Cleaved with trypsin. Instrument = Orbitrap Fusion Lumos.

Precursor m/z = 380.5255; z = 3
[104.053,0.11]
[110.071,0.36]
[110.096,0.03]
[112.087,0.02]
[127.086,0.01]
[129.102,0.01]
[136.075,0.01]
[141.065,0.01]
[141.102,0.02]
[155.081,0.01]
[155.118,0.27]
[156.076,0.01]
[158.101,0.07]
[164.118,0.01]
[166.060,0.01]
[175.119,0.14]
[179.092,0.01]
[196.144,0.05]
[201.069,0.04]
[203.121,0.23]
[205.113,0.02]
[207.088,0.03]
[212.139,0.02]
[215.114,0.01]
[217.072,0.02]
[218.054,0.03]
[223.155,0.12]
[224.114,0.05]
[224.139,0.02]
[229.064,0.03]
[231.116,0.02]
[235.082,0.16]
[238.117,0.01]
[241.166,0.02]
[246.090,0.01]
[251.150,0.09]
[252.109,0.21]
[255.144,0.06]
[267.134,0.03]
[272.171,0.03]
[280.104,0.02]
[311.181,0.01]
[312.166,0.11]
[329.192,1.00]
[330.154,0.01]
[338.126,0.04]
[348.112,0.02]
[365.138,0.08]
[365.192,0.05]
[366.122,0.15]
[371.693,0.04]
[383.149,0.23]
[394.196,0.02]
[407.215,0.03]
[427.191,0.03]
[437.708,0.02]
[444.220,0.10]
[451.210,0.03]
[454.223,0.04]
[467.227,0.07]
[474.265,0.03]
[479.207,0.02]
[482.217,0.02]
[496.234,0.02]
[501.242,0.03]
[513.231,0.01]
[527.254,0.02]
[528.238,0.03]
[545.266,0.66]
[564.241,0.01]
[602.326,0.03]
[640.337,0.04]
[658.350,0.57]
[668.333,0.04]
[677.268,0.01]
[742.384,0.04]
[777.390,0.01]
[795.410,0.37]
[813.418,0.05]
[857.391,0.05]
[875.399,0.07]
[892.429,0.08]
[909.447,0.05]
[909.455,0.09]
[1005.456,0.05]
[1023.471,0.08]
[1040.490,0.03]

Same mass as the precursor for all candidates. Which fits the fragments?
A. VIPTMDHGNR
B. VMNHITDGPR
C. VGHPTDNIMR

Answer: B, VMNHITDGPR. Matches among the b and y ions: 2 for A, 11 for B and 2 for C.

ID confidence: almost certain
Peak identities: 104.053 M immonium | 110.071 H immonium | 112.087 R-NH3 immonium | 127.086 internal GP-CO | 155.081 internal GP | 175.119 y_1 | 203.121 a_2 | 223.155 internal HI-CO | 224.114 internal NH-CO | 231.116 b_2 | 246.090 internal MN | 251.150 internal HI | 252.109 internal NH | 255.144 y_2-NH3 | 272.171 y_2 | 311.181 y_3-H2O | 312.166 y_3-NH3 | 329.192 y_3 | 365.192 internal NHI | 383.149 internal MNH | 427.191 y_4-NH3 | 444.220 y_4 | 454.223 a_4 | 467.227 internal HITD | 482.217 b_4 | 496.234 internal MNHI | 527.254 y_5-H2O | 528.238 y_5-NH3 | 545.266 y_5 | 640.337 y_6-H2O | 658.350 y_6 | 795.410 y_7 | 892.429 y_8-NH3 | 909.455 y_8 | 1023.471 y_9-NH3 | 1040.490 y_9